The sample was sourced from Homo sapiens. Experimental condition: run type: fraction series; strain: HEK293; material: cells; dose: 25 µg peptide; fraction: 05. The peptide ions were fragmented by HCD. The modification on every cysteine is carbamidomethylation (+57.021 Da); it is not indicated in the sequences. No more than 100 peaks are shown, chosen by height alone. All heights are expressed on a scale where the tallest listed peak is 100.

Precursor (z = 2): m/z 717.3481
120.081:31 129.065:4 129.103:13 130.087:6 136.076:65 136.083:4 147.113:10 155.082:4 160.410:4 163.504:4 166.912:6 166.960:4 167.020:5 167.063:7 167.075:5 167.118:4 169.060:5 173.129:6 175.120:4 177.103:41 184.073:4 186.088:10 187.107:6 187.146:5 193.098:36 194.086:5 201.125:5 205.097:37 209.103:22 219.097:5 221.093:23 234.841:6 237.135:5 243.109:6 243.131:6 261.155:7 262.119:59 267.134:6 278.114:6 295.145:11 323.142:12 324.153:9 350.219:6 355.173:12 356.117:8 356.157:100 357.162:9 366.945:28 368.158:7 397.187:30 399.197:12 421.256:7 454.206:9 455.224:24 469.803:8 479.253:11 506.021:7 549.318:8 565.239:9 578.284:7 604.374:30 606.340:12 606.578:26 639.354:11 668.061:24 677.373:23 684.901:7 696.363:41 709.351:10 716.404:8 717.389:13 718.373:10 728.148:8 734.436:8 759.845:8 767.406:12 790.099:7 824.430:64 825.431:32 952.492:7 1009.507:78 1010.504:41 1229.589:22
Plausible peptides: {"GFGYGQGAGALVHAQ(deam)": "firm"}
PTMs: deamidation on Q15; Formula: C64H92N18O20; Theoretical neutral mass: 1432.6735 Da; Bonds covered: 11 of 14; Protein: Cysteine and glycine-rich protein 2 (CSRP2, Q16527); Species: Homo sapiens; Order taken from the database: G1-F2, A10-L11, A14-Q15
Peak identities: 120.081 [imm F] | 129.065 [GA internal] | 136.076 [imm Y] | 177.103 [a2] | 186.088 [GQ internal] | 193.098 [GY-CO internal] | 205.097 [b2] | 209.103 [HA internal] | 219.097 [y2] | 221.093 [GY internal] | 237.135 [VH internal] | 243.109 [GQG internal] | 262.119 [b3] | 278.114 [GYG internal] | 350.219 [LVH internal] | 356.157 [y3] | 357.162 [y3 iso1] | 368.158 [FGY internal] | 421.256 [ALVH internal] | 455.224 [y4] | 578.284 [y12-NH3^2+] | 639.354 [y6] | 696.363 [y7] | 767.406 [y8] | 824.430 [y9] | 825.431 [y9 iso1] | 952.492 [y10] | 1009.507 [y11] | 1010.504 [y11 iso1] | 1229.589 [y13]